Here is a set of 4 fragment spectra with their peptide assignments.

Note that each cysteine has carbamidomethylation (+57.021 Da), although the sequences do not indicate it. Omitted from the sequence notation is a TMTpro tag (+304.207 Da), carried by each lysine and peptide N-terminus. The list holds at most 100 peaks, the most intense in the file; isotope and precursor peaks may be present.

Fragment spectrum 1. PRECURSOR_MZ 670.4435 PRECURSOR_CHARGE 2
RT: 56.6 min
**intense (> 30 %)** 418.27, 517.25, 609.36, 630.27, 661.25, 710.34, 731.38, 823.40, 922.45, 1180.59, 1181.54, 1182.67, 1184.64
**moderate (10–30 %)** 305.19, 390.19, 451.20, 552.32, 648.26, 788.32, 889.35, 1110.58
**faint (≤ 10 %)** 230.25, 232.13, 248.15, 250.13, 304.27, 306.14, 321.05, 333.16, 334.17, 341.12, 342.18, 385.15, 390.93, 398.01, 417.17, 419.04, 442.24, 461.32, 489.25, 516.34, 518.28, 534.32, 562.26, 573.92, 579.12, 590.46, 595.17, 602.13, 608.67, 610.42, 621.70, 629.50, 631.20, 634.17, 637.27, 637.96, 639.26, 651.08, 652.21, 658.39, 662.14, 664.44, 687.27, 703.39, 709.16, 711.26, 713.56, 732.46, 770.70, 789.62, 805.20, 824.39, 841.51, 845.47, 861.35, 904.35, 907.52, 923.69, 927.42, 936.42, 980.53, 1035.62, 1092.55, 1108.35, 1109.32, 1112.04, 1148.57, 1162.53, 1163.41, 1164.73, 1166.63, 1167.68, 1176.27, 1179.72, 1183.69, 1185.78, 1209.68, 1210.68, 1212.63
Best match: IVLTGTK
Confidence: 0.98
Fragment ions: y_1 451.20 | y_2 552.32 | y_3 609.36 | y_4 710.34 | y_5 823.40 | y_6 922.45 | b_1 418.27 | b_2 517.25 | b_3 630.27 | b_4 731.38 | b_5 788.32 | b_6 889.35 | a_1 390.19 | a_2 489.25 | precursor-H2O^2 661.25 | b_2 isotope 518.28 | y_3 isotope 610.42 | b_3 isotope 631.20 | y_4 isotope 711.26 | b_4 isotope 732.46 | y_5 isotope 824.39

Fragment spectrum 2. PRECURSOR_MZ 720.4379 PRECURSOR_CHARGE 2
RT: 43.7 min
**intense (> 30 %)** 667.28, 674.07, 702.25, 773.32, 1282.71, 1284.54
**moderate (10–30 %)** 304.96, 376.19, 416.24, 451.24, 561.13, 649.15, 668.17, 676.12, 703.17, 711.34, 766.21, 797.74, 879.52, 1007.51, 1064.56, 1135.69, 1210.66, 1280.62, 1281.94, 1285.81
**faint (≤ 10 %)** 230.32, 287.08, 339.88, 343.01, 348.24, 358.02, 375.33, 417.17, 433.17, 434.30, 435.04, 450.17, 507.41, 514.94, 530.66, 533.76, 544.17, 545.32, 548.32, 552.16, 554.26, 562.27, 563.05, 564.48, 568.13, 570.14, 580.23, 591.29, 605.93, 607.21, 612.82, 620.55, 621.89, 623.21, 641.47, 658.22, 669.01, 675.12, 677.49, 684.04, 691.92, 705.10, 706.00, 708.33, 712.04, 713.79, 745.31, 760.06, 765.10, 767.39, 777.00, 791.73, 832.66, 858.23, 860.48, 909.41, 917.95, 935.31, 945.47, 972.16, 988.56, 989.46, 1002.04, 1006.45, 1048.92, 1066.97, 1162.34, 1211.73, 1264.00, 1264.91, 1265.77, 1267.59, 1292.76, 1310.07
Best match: AGQLVSEK
Confidence: 0.99
Fragment ions: y_1 451.24 | y_2 580.23 | y_3 667.28 | y_5 879.52 | y_6 1007.51 | y_7 1064.56 | b_1 376.19 | b_3 561.13 | b_5 773.32 | b_6 860.48 | b_3-NH3 544.17 | a_1 348.24 | precursor-H2O^2 711.34 | y_3 isotope 668.17

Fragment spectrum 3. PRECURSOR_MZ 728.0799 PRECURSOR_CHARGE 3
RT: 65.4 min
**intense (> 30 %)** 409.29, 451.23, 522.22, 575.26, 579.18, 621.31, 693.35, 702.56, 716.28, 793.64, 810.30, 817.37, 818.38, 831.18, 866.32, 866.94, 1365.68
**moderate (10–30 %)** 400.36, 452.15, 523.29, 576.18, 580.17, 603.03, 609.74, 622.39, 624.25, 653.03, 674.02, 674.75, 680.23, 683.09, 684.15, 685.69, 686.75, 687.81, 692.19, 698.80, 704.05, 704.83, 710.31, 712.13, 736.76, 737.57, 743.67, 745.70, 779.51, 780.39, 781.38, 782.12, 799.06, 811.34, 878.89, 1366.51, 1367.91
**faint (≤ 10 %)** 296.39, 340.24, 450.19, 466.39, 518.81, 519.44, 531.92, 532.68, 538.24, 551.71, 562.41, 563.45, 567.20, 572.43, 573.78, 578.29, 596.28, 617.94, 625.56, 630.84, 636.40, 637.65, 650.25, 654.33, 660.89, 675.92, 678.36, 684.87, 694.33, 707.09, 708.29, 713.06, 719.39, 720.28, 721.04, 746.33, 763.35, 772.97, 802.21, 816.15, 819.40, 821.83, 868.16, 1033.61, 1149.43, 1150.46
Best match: YGVGEPLESEPVVAK
Confidence: 0.99
Fragment ions: y_1 451.23 | y_2 522.22 | y_3 621.31 | y_5 817.37 | y_5^2 409.29 | y_7 1033.61 | y_10^2 686.75 | b_3 624.25 | b_5 810.30 | b_8 1149.43 | b_8^2 575.26 | b_10 1365.68 | b_12^2 781.38 | b_13^2 831.18 | b_14^2 866.32 | b_9-H2O^2 609.74 | b_13-H2O^2 821.83 | a_3 596.28 | y_1 isotope 452.15 | y_2 isotope 523.29 | y_3 isotope 622.39 | b_5 isotope 811.34 | b_8 isotope 1150.46 | b_10 isotope 1366.51

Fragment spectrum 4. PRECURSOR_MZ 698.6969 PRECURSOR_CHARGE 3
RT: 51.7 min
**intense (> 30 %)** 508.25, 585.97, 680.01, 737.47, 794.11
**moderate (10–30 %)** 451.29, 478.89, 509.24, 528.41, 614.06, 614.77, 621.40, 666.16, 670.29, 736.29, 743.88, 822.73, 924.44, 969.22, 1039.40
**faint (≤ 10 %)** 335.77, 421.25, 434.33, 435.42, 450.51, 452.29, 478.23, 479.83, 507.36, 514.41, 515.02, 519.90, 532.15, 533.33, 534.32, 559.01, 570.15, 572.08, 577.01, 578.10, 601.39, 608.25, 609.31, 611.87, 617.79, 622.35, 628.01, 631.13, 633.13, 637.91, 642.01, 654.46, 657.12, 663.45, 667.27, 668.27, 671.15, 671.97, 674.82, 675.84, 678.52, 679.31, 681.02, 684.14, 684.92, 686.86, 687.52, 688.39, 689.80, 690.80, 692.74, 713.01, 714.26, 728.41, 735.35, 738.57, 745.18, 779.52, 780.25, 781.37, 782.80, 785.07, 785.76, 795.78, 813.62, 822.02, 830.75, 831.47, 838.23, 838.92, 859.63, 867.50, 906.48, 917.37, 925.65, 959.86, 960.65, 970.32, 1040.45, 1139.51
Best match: EVHGNDVDGMDLGK
Confidence: 0.99
Fragment ions: y_1 451.29 | y_2 508.25 | y_3 621.40 | y_4 736.29 | y_5 867.50 | y_6 924.44 | y_7 1039.40 | b_2 533.33 | b_3 670.29 | b_6^2 478.89 | b_7^2 528.41 | b_8^2 585.97 | b_9^2 614.06 | b_10^2 680.01 | b_11^2 737.47 | b_12^2 794.11 | y_1 isotope 452.29 | y_2 isotope 509.24 | b_2 isotope 534.32 | y_3 isotope 622.35 | b_3 isotope 671.15 | y_7 isotope 1040.45

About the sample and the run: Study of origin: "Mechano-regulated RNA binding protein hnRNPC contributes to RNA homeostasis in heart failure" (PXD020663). Sampled organism(s): Homo sapiens. The study asks how extracellular matrix remodelling in heart failure changes the RNA-binding protein hnRNPC, its localisation to the sarcomeric Z-disk, and alternative splicing. The proteomics part uses hnRNPC immunoprecipitation and TMT-labelled quantitative proteomics. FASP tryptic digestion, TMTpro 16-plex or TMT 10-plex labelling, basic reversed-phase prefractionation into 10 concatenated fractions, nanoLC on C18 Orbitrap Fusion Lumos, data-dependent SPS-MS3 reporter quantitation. The sample was digested using trypsin. Instrument used: Orbitrap Fusion Lumos. Fragmentation used: CID. Fragment tolerance: 0.5 m/z.